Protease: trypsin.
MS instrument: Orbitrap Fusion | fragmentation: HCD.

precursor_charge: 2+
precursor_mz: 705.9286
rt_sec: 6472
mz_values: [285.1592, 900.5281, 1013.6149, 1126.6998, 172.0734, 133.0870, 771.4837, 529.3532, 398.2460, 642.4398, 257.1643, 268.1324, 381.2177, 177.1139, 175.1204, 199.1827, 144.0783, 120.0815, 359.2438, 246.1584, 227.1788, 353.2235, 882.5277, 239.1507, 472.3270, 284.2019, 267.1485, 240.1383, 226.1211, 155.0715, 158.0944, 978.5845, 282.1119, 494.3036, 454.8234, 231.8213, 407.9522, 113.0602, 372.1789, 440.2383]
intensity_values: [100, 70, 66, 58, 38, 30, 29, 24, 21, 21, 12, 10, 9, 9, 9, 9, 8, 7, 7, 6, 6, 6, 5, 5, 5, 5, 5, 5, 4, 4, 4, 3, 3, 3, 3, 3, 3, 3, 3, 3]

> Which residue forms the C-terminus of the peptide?
Arginine [R].

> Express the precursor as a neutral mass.
From (m/z − 1.00728) × 2 we get 1409.843 Da.

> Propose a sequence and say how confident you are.
NGLLIEELGLLAR
Assignment confidence: confident

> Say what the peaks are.
144.0783 [a2]; 158.0944 [y1-NH3]; 172.0734 [b2]; 175.1204 [y1]; 199.1827 [LL-CO internal]; 227.1788 [LL internal]; 246.1584 [y2]; 257.1643 [a3]; 267.1485 [b3-H2O]; 268.1324 [b3-NH3]; 284.2019 [GLL internal]; 285.1592 [b3]; 359.2438 [y3]; 372.1789 [IEE internal]; 381.2177 [b4-NH3]; 398.2460 [b4]; 472.3270 [y4]; 494.3036 [b5-NH3]; 529.3532 [y5]; 642.4398 [y6]; 771.4837 [y7]; 900.5281 [y8]; 1013.6149 [y9]; 1126.6998 [y10]

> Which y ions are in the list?
y1, y2, y3, y4, y5, y6, y7, y8, y9 and y10.

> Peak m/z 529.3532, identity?
Ion: y5. m/z: 529.3532. Corresponds to the last 5 residues (GLLAR), charge 1+.